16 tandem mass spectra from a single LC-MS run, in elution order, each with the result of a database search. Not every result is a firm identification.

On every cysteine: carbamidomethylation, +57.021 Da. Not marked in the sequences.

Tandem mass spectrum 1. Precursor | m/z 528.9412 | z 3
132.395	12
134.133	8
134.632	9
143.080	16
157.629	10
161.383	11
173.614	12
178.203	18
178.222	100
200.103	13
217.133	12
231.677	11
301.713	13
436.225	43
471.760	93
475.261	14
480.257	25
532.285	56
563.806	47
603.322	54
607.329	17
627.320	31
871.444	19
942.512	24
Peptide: AAQTSPSPK(gg)AGAATGR (fairly confident, 90%)
Peak annotations:
* 471.760 = y9(2+)
* 532.285 = y6
* 603.322 = y7
* 563.806 = y11(2+)
* 942.512 = y9
* 607.329 = y12(2+)
* 143.080 = b2
* 475.261 = y5
* 200.103 = AQ internal

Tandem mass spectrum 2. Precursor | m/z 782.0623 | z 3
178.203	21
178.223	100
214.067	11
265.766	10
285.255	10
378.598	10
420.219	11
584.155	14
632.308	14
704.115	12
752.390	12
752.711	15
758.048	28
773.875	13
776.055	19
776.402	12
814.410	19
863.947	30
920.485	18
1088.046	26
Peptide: APDGYIVK(gg)SQHSGNAQVTQTK as its M+1 isotope (tentative, 40%); or APDGYIVKSQHSGNAQVTQTK(gg) as its M+1 isotope (doubtful, 20%)
These differ only in where the modification sits.
Peak annotations for the first candidate:
* 863.947 = y15(2+)
* 758.048 = y20(3+)
* 1088.046 = y19(2+)
* 814.410 = y14(2+)
* 776.055 = p-17(3+)
* 920.485 = y16(2+)

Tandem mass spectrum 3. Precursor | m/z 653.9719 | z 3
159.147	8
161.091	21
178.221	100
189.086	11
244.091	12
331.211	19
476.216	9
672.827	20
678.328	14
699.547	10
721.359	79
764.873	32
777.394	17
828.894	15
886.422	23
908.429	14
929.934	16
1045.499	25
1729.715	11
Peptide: TSDQSPGK(gg)HMVTMDGVR (confident, 99%)
Peak annotations:
* 721.359 = y12(2+)
* 764.873 = y13(2+)
* 1045.499 = y9
* 886.422 = y15(2+)
* 161.091 = a2
* 672.827 = y11(2+)
* 331.211 = y3
* 777.394 = y7
* 929.934 = y16(2+)
* 828.894 = y14(2+)
* 908.429 = y8
* 678.328 = y6
* 189.086 = b2

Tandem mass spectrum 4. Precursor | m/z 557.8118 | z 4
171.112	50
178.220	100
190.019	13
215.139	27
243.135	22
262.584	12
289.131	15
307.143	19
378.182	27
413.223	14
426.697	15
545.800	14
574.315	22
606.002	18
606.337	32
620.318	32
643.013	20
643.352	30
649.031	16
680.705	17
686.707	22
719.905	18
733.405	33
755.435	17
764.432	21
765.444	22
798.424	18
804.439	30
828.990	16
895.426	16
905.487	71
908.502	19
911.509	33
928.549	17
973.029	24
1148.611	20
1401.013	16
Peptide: AVLECKPLGIK(gg)TALK(gg)ACK (fairly confident, 90%)
Peak annotations:
* 905.487 = y7
* 171.112 = b2
* 911.509 = b8
* 733.405 = y5
* 606.337 = y14(3+)+i
* 620.318 = y4
* 804.439 = y6
* 215.139 = LE-28 internal
* 378.182 = y3
* 973.029 = y15(2+)
* 574.315 = y8(2+)
* 686.707 = y16(3+)
* 243.135 = LE internal
* 764.432 = y12(2+)
* 908.502 = y14(2+)
* 307.143 = y2
* 798.424 = b7
* 606.002 = y14(3+)
* 755.435 = y12-18(2+)
* 289.131 = y2-18

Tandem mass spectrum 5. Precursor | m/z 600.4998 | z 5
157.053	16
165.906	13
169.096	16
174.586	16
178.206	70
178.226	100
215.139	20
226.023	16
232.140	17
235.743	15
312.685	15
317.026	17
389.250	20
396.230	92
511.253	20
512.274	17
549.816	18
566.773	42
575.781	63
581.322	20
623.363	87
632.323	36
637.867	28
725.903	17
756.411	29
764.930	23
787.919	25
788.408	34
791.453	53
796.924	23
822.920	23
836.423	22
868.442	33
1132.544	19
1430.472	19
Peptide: M(ox)PLK(gg)TLHPLLEDGCIEDDPAPHK(gg)K (doubtful, 15%); or M(ox)PLK(gg)TLHPLLEDGCIEDDPAPHKK(gg) (doubtful, 10%)
These differ only in where the modification sits.
Peak annotations for the first candidate:
* 396.230 = y6(2+)
* 623.363 = y4
* 575.781 = y9(2+)
* 791.453 = y6
* 566.773 = y9-18(2+)
* 632.323 = y10(2+)
* 788.408 = b13(2+)
* 868.442 = b14(2+)
* 637.867 = b10(2+)
* 215.139 = TL internal
* 581.322 = b9(2+)
* 511.253 = y8(2+)
* 389.250 = y2
* 1132.544 = y9-18
* 232.140 = y5(3+)
* 169.096 = PA internal

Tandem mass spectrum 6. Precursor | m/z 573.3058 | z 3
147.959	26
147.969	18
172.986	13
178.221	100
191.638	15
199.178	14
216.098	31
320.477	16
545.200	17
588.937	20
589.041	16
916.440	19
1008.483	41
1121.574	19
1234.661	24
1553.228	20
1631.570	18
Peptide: SQAPVLLSQK(gg)FDNR as its M+1 isotope (fairly confident, 85%)
Peak annotations:
* 1008.483 = y7
* 216.098 = b2
* 1234.661 = y9
* 1121.574 = y8

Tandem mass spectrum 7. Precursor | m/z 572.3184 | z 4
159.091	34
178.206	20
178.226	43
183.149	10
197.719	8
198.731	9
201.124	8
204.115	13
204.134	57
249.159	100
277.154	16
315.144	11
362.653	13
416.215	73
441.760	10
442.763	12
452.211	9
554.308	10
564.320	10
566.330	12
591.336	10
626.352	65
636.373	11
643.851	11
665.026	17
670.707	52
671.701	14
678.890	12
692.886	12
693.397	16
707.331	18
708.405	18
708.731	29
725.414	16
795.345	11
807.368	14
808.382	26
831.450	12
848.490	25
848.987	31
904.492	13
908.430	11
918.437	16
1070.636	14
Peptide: YLWQHLK(gg)K(gg)HVVPLPDGK (doubtful, 35%)
Peak annotations:
* 249.159 = a2
* 416.215 = y4
* 626.352 = y6
* 204.134 = y2
* 670.707 = y15(3+)
* 159.091 = imm. W
* 848.987 = y13(2+)+i
* 848.490 = y13(2+)
* 708.405 = y16(3+)
* 725.414 = y7
* 277.154 = b2
* 315.144 = WQ internal
* 554.308 = b11(3+)

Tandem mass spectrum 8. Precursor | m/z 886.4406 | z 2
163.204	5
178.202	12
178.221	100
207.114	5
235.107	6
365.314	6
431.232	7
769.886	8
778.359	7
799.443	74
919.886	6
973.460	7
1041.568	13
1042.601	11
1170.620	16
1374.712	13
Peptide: YAYGFEK(gg)PSAIQQR (fairly confident, 90%)
Peak annotations:
* 799.443 = y7
* 1170.620 = y9
* 1041.568 = y8
* 1374.712 = y11
* 431.232 = y3
* 235.107 = b2
* 207.114 = a2

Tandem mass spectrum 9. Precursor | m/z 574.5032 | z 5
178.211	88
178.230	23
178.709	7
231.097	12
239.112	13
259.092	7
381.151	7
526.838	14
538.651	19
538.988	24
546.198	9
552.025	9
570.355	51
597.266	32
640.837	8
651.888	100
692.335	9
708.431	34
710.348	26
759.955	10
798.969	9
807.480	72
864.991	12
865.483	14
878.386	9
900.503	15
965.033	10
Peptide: THSVN(deam)GITEEADPTIYSGK(gg)VIRPLR (fairly confident, 90%)
Peak annotations:
* 651.888 = y10(2+)
* 807.480 = y13(2+)
* 570.355 = y9(2+)
* 708.431 = y11(2+)
* 597.266 = b6
* 710.348 = b7
* 538.988 = y13(3+)+i
* 538.651 = y13(3+)
* 900.503 = y15(2+)
* 526.838 = y8(2+)
* 239.112 = b2
* 231.097 = TE internal
* 864.991 = y14(2+)
* 965.033 = y16(2+)
* 692.335 = b7-18
* 798.969 = y13-17(2+)
* 259.092 = EE internal

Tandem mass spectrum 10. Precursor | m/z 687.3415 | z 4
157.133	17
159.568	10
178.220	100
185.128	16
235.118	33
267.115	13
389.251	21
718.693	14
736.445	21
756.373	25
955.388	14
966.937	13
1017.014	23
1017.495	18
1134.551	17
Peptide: LAYMPHTFFIGDHANM(ox)FPHLK(gg)K as its M+1 isotope (doubtful, 35%); or LAYM(ox)PHTFFIGDHANMFPHLK(gg)K as its M+1 isotope (doubtful, 20%)
These differ only in where the modification sits.
Peak annotations for the first candidate:
* 756.373 = y18(3+)
* 1017.014 = y16(2+)
* 736.445 = y5
* 389.251 = y2
* 157.133 = a2
* 185.128 = b2

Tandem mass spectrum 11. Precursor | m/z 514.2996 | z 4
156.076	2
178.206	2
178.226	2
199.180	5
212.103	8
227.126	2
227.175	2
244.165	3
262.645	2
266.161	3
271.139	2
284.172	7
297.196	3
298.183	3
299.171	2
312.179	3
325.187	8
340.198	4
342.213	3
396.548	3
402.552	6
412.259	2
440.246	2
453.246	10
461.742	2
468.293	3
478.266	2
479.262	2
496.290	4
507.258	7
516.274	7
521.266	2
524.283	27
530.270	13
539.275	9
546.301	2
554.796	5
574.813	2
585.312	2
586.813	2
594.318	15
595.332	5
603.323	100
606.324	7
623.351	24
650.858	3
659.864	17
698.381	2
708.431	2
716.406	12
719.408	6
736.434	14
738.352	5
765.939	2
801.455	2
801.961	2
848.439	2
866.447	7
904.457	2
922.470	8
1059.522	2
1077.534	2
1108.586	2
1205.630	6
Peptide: K(gg)VSVYLLTGLELYQKGK as its M+1 isotope (doubtful, 35%)
Peak annotations:
* 623.351 = y5
* 736.434 = y6
* 325.187 = b2-17
* 606.324 = y5-17
* 719.408 = y6-17
* 650.858 = b11-17(2+)
* 342.213 = b2
* 312.179 = y5(2+)
* 848.439 = y7-17

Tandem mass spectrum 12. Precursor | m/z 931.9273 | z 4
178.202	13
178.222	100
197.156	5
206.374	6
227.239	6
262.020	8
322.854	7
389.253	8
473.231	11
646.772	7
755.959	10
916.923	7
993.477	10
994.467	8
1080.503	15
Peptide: LTEELQTVEN(deam)GYHDNPTLEVMETSSEMQEK(gg)K (tentative, 45%); or LTEELQTVENGYHDN(deam)PTLEVMETSSEMQEK(gg)K (doubtful, 10%)
Peak annotations for the first candidate:
* 1080.503 = y8
* 473.231 = b4
* 993.477 = y7
* 389.253 = y2

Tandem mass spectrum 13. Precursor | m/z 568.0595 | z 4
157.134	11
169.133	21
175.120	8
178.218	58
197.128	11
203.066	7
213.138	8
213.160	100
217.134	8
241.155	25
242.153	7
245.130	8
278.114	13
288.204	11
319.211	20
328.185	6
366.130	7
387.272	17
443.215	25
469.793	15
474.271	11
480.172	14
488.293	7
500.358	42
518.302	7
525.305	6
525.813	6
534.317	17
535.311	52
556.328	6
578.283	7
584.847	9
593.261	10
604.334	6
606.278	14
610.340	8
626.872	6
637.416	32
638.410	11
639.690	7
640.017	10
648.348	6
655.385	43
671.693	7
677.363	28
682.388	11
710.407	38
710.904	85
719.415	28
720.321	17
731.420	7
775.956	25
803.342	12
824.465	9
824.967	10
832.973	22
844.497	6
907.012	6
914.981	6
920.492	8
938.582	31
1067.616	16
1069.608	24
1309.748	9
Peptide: ALPFWNEEIVPQIKEGK(gg)R as its M+1 isotope (leaning, 75%); or ALPFWNEEIVPQIK(gg)EGKR as its M+1 isotope (doubtful, 15%)
These differ only in where the modification sits.
Peak annotations for the first candidate:
* 535.311 = y8(2+)
* 1069.608 = y8
* 157.134 = a2
* 584.847 = y9(2+)
* 175.120 = y1
* 920.492 = y14(2+)
* 731.420 = y5
* 844.497 = y6

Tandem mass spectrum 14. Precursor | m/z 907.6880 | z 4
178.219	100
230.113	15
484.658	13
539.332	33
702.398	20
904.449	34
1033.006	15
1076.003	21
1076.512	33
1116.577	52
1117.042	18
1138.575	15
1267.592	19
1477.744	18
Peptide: FLK(gg)SGDAAIVDM(ox)VPGK(gg)PMCVESFSDYPPLGR (doubtful, 25%)
Peak annotations:
* 904.449 = b8
* 539.332 = y5
* 1076.512 = y18(2+)+i
* 1076.003 = y18(2+)
* 702.398 = y6
* 1267.592 = y11
* 1477.744 = b13
* 1117.042 = y19-17(2+)
* 1138.575 = y10

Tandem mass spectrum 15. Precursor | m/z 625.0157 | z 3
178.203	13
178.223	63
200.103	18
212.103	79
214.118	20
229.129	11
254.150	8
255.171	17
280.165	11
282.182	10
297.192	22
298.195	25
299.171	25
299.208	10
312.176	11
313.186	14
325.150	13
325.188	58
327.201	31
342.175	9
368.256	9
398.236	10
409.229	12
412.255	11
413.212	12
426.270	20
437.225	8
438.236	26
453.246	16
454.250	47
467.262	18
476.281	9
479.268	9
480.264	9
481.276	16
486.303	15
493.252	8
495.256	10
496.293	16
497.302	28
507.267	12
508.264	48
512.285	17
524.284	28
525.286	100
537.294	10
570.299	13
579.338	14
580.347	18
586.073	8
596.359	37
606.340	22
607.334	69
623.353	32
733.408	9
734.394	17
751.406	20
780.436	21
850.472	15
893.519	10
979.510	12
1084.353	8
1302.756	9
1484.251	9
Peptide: MPEVIPILEVQFSK(gg)K as its M+1 isotope (leaning, 75%); or MPEVIPILEVQFSKK(gg) as its M+1 isotope (doubtful, 15%)
These differ only in where the modification sits.
Peak annotations for the first candidate:
* 623.353 = y4
* 780.436 = b7
* 751.406 = y5
* 734.394 = y5-17
* 850.472 = y6
* 570.299 = b5
* 979.510 = y7
* 312.176 = y4(2+)
* 893.519 = b8
* 1302.756 = y10
* 733.408 = y5-18
* 476.281 = y3

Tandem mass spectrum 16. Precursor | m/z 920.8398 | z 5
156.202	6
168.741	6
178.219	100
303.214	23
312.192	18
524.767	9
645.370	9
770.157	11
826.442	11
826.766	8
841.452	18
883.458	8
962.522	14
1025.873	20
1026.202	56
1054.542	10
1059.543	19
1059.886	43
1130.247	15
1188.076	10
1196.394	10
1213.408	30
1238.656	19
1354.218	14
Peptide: ASGDYDNDCTNPITPLCTQPDQVIK(gg)GGASIIQCHILNDKR as its M+1 isotope (tentative, 60%)
Peak annotations:
* 1026.202 = y26(3+)+i
* 1059.886 = y27(3+)+i
* 1213.408 = b11
* 303.214 = y2
* 1025.873 = y26(3+)
* 1059.543 = y27(3+)
* 1238.656 = y21(2+)
* 312.192 = PIT internal
* 841.452 = y15(2+)
* 962.522 = y16(2+)
* 1196.394 = b11-17
* 645.370 = y5

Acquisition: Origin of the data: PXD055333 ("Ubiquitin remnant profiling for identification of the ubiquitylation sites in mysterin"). Sampled organism(s): Homo sapiens. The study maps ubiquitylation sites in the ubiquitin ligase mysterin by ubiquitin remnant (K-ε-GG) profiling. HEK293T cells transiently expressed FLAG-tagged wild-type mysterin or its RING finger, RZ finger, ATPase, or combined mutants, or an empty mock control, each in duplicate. Conditions of this sample: strain: HEK293T; material: cells; genotype: mysterin ATPase mutant (K2426A/K2775A) overexpression; extract: K-ε-GG ubiquitin remnant peptide enrichment. Digestion was done with trypsin. Which instrument and fragmentation? Orbitrap Fusion Lumos and HCD.